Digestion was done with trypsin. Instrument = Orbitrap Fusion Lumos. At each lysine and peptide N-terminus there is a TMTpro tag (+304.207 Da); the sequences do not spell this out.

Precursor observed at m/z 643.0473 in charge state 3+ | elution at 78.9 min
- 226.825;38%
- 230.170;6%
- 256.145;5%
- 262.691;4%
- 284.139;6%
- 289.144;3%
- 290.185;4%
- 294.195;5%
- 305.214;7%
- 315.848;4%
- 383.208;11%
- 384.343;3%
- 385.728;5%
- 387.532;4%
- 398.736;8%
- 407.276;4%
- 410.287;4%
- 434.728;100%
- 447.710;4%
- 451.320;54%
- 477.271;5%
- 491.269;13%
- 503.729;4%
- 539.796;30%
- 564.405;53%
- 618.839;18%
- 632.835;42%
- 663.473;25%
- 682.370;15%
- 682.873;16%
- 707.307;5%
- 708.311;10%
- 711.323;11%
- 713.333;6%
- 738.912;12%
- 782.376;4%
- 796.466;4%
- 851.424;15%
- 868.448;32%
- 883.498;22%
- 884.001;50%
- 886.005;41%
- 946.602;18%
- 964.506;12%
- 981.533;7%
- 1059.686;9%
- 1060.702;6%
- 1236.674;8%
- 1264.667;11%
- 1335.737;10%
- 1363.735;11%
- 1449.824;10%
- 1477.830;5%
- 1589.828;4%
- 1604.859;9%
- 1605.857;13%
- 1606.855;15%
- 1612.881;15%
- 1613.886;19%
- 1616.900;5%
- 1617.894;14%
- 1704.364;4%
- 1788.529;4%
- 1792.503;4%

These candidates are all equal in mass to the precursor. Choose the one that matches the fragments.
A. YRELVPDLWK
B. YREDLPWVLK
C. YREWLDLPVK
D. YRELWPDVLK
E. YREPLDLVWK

B.

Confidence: high, 99%
What each peak is: y1+ 451.320; y2+ 564.405; y3+ 663.473; y5+ 946.602; y6+ 1059.686; b4+ 868.448; b4++ 434.728; b5+ 981.533; b5++ 491.269; b6++ 539.796; b7+ 1264.667; b7++ 632.835; b8+ 1363.735; b8++ 682.370; b9++ 738.912; b4-NH3+ 851.424; b5-NH3+ 964.506; a7+ 1236.674; a8+ 1335.737; PW-CO internal 256.145; PW internal 284.139; PWV internal 383.208; whole tag 305.214; b8++ 13C 682.873